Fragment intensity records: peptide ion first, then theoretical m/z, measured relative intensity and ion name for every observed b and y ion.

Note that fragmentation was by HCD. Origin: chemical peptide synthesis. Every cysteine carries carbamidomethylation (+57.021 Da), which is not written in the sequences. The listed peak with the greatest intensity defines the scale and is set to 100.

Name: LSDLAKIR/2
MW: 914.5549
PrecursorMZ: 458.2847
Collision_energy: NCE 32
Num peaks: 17
175.119 22 y1
201.123 33 b2
244.171 3 y4(2+)
288.203 14 y2
300.713 25 y5(2+)
316.150 42 b3
358.227 32 y6(2+)
401.743 100 y7(2+)
416.298 37 y3
429.234 3 b4
487.335 94 y4
500.271 2 b5
600.419 58 y5
628.366 2 b6
715.446 78 y6
741.451 1 b7
802.478 87 y7

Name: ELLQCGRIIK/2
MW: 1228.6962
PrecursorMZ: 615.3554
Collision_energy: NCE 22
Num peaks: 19
147.113 68 y1
243.134 52 b2
260.197 26 y2
356.218 15 b3
373.281 7 y3
429.219 15 b7(2+)
437.750 27 y7(2+)
484.277 12 b4
485.761 57 b8(2+)
494.292 100 y8(2+)
529.382 4 y4
542.303 32 b9(2+)
550.834 56 y9(2+)
586.404 22 y5
644.307 5 b5
746.434 47 y6
874.493 46 y7
987.577 24 y8
1083.598 80 b9

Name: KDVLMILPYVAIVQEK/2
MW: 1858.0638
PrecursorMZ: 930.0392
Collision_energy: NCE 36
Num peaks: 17
147.113 18 y1
244.129 75 b2
276.155 29 y2
343.198 61 b3
404.214 34 y3
456.282 48 b4
503.282 84 y4
587.322 66 b5
616.366 36 y5
687.404 47 y6
700.406 40 b6
786.472 21 y7
813.490 49 b7
1046.588 100 y9
1073.606 10 b9
1159.672 35 y10
1243.712 10 b11

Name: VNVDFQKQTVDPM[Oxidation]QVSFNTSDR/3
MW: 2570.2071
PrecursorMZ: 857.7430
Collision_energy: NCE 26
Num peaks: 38
175.119 5 y1
214.119 27 b2
290.146 2 y2
313.187 6 b3
428.214 6 b4
478.226 4 y4
530.775 3 b9(2+)
575.282 3 b5
592.269 12 y5
600.769 3 y10(2+)
637.822 4 b11(2+)
649.296 100 y11(2+)
703.341 6 b6
706.809 11 y12(2+)
739.337 13 y6
759.867 2 b13(2+)
823.896 4 b14(2+)
826.369 62 y7
831.436 4 b7
873.430 5 b15(2+)
925.437 22 y8
934.944 5 y16(2+)
959.495 5 b8
998.973 3 y17(2+)
1053.496 17 y9
1060.542 6 b9
1072.507 5 y18(2+)
1098.026 2 b19(2+)
1130.021 8 y19(2+)
1159.611 12 b10
1179.555 6 y20(2+)
1200.531 3 y10
1236.577 2 y21(2+)
1274.638 38 b11
1297.584 13 y11
1412.611 6 y12
1511.679 1 y13
1518.726 2 b13

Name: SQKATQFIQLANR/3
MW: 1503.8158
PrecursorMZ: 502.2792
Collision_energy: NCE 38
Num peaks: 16
175.119 33 y1
216.098 16 b2
258.642 2 b5(2+)
289.162 11 y2
322.672 4 b6(2+)
344.193 4 b3
360.199 48 y3
396.206 2 b7(2+)
415.230 11 b4
473.283 63 y4
516.278 6 b5
601.342 100 y5
644.336 18 b6
714.426 19 y6
791.405 14 b7
861.494 7 y7

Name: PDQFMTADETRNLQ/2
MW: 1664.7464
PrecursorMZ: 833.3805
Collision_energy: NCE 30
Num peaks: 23
147.076 29 y1
213.087 31 b2
260.160 5 y2
341.146 96 b3
488.214 45 b4
530.305 8 y4
619.254 14 b5
631.352 21 y5
646.782 4 b11(2+)
703.804 19 b12(2+)
720.302 7 b6
727.341 3 y12(2+)
760.395 36 y6
791.339 4 b7
875.422 42 y7
906.366 5 b8
946.459 56 y8
1047.506 100 y9
1178.547 74 y10
1325.615 38 y11
1453.674 7 y12
1519.685 4 b13
1568.701 9 y13

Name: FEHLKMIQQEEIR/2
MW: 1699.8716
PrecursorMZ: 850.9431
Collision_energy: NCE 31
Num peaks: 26
175.119 13 y1
277.118 2 b2
288.203 21 y2
414.177 100 b3
417.246 8 y3
527.261 37 b4
546.288 5 y4
587.816 5 y9(2+)
644.358 9 y10(2+)
655.356 14 b5
674.347 10 y5
712.888 84 y11(2+)
777.409 8 y12(2+)
786.397 14 b6
802.405 31 y6
899.481 10 b7
915.489 40 y7
1027.539 4 b8
1046.530 86 y8
1155.598 3 b9
1174.625 91 y9
1284.641 2 b10
1287.709 39 y10
1413.683 5 b11
1424.768 5 y11
1526.767 2 b12

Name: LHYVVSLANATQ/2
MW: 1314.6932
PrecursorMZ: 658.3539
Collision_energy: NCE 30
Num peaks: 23
147.076 100 y1
248.124 81 y2
251.150 48 b2
319.161 7 y3
406.737 5 b7(2+)
414.214 38 b3
433.204 4 y4
442.255 10 b8(2+)
499.277 14 b9(2+)
504.241 4 y5
513.282 30 b4
534.795 15 b10(2+)
585.319 5 b11(2+)
612.350 30 b5
617.325 2 y6
699.382 17 b6
704.357 2 y7
812.466 16 b7
883.504 32 b8
902.494 2 y9
997.547 16 b9
1068.584 23 b10
1169.631 8 b11

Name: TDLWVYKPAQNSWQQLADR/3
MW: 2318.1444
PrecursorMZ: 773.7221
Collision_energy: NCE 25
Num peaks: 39
175.119 9 y1
217.082 33 b2
290.146 7 y2
330.166 48 b3
361.183 15 y3
365.696 2 y6(2+)
458.735 5 y7(2+)
474.267 12 y4
502.251 1 y8(2+)
516.245 33 b4
559.273 2 y9(2+)
602.326 22 y5
615.314 24 b5
623.302 2 y10(2+)
658.821 2 y11(2+)
702.351 6 b12(2+)
707.347 30 y12(2+)
730.384 31 y6
771.395 25 y13(2+)
778.377 7 b6
795.391 1 b13(2+)
852.926 83 y14(2+)
859.420 1 b14(2+)
902.460 100 y15(2+)
906.472 2 b7
916.464 17 y7
923.450 2 b15(2+)
979.992 1 b16(2+)
995.500 72 y16(2+)
1003.496 8 y8
1052.042 11 y17(2+)
1074.562 3 b9
1109.556 2 y18(2+)
1117.538 8 y9
1202.620 3 b10
1245.597 1 y10
1316.634 2 y11
1403.695 4 b12
1413.687 16 y12

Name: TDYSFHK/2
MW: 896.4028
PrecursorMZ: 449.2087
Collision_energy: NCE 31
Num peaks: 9
147.113 22 y1
217.082 61 b2
284.172 54 y2
341.171 19 y5(2+)
398.685 9 y6(2+)
431.240 21 y3
518.272 57 y4
681.336 100 y5
796.362 40 y6

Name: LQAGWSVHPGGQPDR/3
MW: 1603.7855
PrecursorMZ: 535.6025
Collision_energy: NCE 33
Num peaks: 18
175.119 12 y1
242.150 24 b2
313.187 3 b3
363.680 11 y7(2+)
387.199 6 y3
432.210 14 y8(2+)
481.744 2 y9(2+)
525.260 12 y10(2+)
572.279 3 y5
618.299 5 y11(2+)
629.300 11 y6
646.810 12 y12(2+)
682.329 32 y13(2+)
726.353 100 y7
746.358 1 y14(2+)
863.412 25 y8
962.480 4 y9
1049.512 6 y10

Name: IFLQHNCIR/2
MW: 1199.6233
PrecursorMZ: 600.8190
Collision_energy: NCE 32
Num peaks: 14
175.119 23 y1
261.160 69 b2
288.203 3 y2
350.171 28 y5(2+)
374.244 9 b3
414.201 8 y6(2+)
448.234 11 y3
470.743 40 y7(2+)
544.277 63 y8(2+)
562.277 42 y4
699.336 100 y5
827.394 74 y6
940.478 70 y7
1087.547 13 y8

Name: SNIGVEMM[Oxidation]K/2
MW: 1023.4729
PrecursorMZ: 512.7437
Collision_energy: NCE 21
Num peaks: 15
147.113 4 y1
202.082 76 b2
294.148 3 y2
315.166 27 b3
372.188 6 b4
412.206 17 y7(2+)
425.189 6 y3
469.228 3 y8(2+)
471.256 7 b5
554.231 32 y4
600.299 2 b6
653.300 15 y5
710.321 100 y6
823.405 33 y7
878.375 2 b8

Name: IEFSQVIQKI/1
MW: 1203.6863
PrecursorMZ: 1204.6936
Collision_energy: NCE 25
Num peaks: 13
260.197 9 y2
388.255 14 y3
390.202 4 b3
501.340 27 y4
600.408 16 y5
605.293 28 b5
704.361 100 b6
815.499 7 y7
817.445 60 b7
945.504 43 b8
962.567 18 y8
1073.599 26 b9
1091.609 15 y9